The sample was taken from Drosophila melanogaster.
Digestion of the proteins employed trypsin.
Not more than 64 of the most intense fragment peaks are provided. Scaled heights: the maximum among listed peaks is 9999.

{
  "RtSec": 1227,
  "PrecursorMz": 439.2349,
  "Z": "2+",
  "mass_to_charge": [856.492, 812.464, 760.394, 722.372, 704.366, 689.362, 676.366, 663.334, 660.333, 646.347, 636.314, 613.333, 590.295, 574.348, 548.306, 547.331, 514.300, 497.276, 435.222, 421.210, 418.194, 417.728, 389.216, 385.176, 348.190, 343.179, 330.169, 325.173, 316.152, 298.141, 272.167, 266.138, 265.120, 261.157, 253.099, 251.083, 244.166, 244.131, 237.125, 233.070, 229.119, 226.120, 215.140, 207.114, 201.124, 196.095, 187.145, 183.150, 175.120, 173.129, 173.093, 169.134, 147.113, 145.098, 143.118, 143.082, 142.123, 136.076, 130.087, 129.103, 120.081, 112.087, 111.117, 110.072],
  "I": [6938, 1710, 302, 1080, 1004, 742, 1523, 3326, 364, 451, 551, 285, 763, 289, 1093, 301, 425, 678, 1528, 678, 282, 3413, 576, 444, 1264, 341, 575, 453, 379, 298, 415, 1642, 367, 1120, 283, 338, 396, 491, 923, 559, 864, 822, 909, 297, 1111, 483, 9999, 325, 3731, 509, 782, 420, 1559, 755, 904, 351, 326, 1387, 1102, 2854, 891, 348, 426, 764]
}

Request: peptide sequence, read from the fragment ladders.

The uncharged mass of the precursor at m/z 439.2349 (2+) is 876.455 Da.

y ions in order from the C-terminus, measured from water plus a proton (19.018):
y1 147.113: +128.095 = K
y2 261.157: +114.044 = N
y3 348.190: +87.033 = S
y4 435.222: +87.032 = S
y5 548.306: +113.084 = L/I
y6 663.334: +115.028 = D
From the final y ion to the whole peptide (MH+): 214.13 = tentatively L/I + T, order unknown

b-ion ladder, read starting at the N-terminus, from a single proton (1.007):
b2 215.140: +214.133 = tentatively L/I + T, order unknown
b3 330.169: +115.029 = D

That gives <214.133>DLSSNK; these steps do not settle the rest. L stands for leucine or isoleucine, which have the same mass.

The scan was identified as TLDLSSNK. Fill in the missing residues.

TL accounts for the 214.133 gap (calc. 214.132).
Peptide mass: 876.455 Da (calculated).

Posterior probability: 99%
Fragment annotation: 129.103: y1-H2O, 130.087: y1-NH3, 147.113: y1, 187.145: a2, 215.140: b2, 244.131: y2-NH3, 261.157: y2, 298.141: int DLS-H2O, 316.152: int DLS, 330.169: b3, 348.190: y3, 418.194: y4-NH3, 435.222: y4, 548.306: y5, 663.334: y6